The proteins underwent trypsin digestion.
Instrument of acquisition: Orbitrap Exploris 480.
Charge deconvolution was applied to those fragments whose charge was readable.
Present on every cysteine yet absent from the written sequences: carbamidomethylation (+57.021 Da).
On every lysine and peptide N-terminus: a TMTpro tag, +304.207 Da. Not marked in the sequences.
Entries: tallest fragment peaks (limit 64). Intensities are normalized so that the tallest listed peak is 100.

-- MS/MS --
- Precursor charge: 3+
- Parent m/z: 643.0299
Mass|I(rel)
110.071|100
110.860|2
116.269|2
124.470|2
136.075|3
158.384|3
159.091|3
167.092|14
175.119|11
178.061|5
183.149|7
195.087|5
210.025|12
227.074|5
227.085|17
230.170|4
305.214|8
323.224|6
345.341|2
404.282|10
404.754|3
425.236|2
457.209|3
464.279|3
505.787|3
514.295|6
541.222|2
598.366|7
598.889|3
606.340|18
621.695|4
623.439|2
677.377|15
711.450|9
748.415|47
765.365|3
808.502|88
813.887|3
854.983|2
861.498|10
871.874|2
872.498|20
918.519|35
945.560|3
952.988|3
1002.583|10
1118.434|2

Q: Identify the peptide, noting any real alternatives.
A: VSDAALGHPLM[+15.9949]VQLR
Estimated probability: 99%
Not ruled out: nothing close

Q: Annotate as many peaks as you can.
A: 175.12 = y1 +R, 872.50 = y7, 404.28 = b1 +V, 606.34 = b3 +SD, 677.38 = b4 +A, 748.42 = b5 +A, 861.50 = b6 +L, 918.52 = b7 +G, 598.37 = y5-CH4SO, 711.45 = y6-CH4SO, 808.50 = y7-CH4SO, 945.56 = y8-CH4SO, 1002.58 = y9-CH4SO, 621.70 = precursor-CH4SO+++, 167.09 = internal GH-CO, 195.09 = internal GH, 110.07 = H immonium, 305.21 = whole tag

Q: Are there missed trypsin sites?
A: No site was missed.

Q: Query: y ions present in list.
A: y1 and y7.